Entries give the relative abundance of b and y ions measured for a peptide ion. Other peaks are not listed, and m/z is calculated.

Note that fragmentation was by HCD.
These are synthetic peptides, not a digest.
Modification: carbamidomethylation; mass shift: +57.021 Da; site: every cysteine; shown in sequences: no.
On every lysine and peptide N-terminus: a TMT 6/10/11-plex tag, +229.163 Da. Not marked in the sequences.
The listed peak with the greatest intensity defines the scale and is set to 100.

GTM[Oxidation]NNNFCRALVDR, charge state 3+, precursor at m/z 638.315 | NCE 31
175.119 100 y1
287.192 3 b1
290.146 5 y2
365.222 1 y6++
388.239 4 b2
389.214 5 y3
502.298 7 y4
518.771 3 y8++
535.275 4 b3
573.336 14 y5
632.814 1 y10++
649.318 3 b4
670.805 4 b9++
689.836 4 y11++
706.324 3 b10++
762.866 8 b11++
763.361 8 b5
812.400 10 b12++
869.914 52 b13++
877.404 5 b6
1024.472 1 b7

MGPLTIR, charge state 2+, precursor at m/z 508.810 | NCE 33
175.119 100 y1
288.203 6 y2
361.211 29 b1
389.251 3 y3
418.232 19 b2
515.285 3 b3
599.388 11 y5
628.369 39 b4
656.409 38 y6
729.417 79 b5
842.501 25 b6

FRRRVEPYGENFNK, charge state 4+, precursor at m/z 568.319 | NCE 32
245.663 3 y2++
319.197 9 y3++
358.556 7 b6+++
376.219 3 y4++
376.276 65 y1
445.261 4 b8+++
464.268 6 b9+++
490.319 100 y2
507.283 26 b10+++
537.330 6 b6++
545.297 70 b11+++
579.979 12 y12+++
594.320 36 b12+++
632.334 33 b13+++
637.387 23 y3
667.388 3 b8++
695.899 13 b9++
751.430 6 y4
760.420 35 b10++
817.442 75 b11++
890.976 6 b12++

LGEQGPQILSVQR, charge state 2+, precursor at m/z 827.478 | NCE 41
175.119 100 y1
303.178 23 y2
343.254 61 b1
400.276 42 b2
402.246 16 y3
489.278 28 y4
529.318 80 b3
602.362 21 y5
657.377 57 b4
714.398 78 b5
811.451 5 b6
843.505 3 y7
939.510 58 b7
940.557 25 y8
997.579 24 y9
1052.594 16 b8
1125.637 18 y10
1165.678 6 b9
1252.710 4 b10
1254.680 4 y11
1311.702 27 y12
1479.837 11 b12

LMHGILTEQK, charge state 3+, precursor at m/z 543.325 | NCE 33
252.671 1 y2++
306.180 25 b3++
334.691 100 b4++
343.254 4 b1
376.276 18 y1
391.233 38 b5++
447.775 12 b6++
474.295 14 b2
498.299 3 b7++
504.334 28 y2
562.820 4 b8++
611.354 8 b3
633.377 23 y3
668.375 28 b4
734.425 43 y4
781.459 12 b5
847.509 19 y5
894.543 3 b6
1017.614 1 y7

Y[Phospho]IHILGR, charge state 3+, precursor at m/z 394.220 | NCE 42
175.119 46 y1
232.140 24 y2
298.187 3 y5++
345.224 58 y3
362.175 7 b3++
458.309 34 y4
473.200 100 b1
586.284 21 b2
595.367 6 y5
723.343 5 b3

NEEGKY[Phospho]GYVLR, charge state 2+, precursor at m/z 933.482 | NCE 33
175.119 100 y1
288.203 32 y2
344.213 39 b1
387.271 15 y3
473.256 49 b2
550.335 7 y4
602.298 61 b3
607.356 10 y5
632.836 26 y8++
659.320 5 b4
697.358 11 y9++
740.350 10 b8++
761.879 7 y10++
789.884 20 b9++
846.426 31 b10++
850.386 8 y6
1016.578 6 b5
1264.665 18 y8
1393.708 4 y9
1479.692 4 b8
1522.750 2 y10
1578.760 3 b9
1691.845 7 b10

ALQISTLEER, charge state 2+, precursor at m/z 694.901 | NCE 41
175.119 75 y1
301.207 70 b1
304.162 80 y2
414.291 45 b2
433.204 7 y3
542.350 100 b3
546.288 7 y4
647.336 8 y5
655.434 33 b4
734.368 21 y6
742.466 28 b5
843.514 23 b6
847.452 16 y7
956.598 9 b7
975.511 19 y8
1085.640 11 b8
1088.595 25 y9
1214.683 11 b9

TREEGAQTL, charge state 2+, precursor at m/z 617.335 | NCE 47
132.102 100 y1
233.150 61 y2
331.218 50 b1
373.206 67 b4++
401.716 61 b5++
437.235 39 b6++
501.264 61 b7++
745.404 35 b4
802.426 54 b5
873.463 74 b6
1001.521 26 b7

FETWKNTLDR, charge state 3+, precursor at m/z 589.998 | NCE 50
175.119 100 y1
290.146 8 y2
377.239 22 b1
403.230 6 y3
504.278 4 y4
506.281 38 b2
575.837 4 b5++
581.333 1 y7++
607.329 21 b3
618.321 5 y5
632.858 2 b6++
793.408 6 b4

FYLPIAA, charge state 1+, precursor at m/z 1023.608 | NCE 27
371.229 12 y4
377.239 18 b1
484.313 3 y5
540.302 43 b2
653.386 100 b3
750.439 1 b4
863.523 7 b5
934.560 2 b6

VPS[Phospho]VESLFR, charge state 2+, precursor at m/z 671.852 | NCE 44
175.119 54 y1
322.187 10 y2
329.239 100 b1
426.291 1 b2
435.271 5 y3
522.303 34 y4
651.346 5 y5
750.414 7 y6

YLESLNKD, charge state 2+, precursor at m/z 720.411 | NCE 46
393.234 100 b1
491.303 18 y2
506.318 39 b2
605.346 17 y3
635.360 62 b3
718.430 6 y4
722.392 34 b4
805.462 9 y5
835.476 5 b5
934.504 4 y6
949.519 5 b6
1047.588 2 y7

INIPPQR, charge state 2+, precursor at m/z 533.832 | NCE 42
175.119 63 y1
303.178 3 y2
343.254 21 b1
400.230 8 y3
457.297 100 b2
497.283 52 y4
570.381 95 b3
610.367 9 y5
667.434 4 b4
724.410 25 y6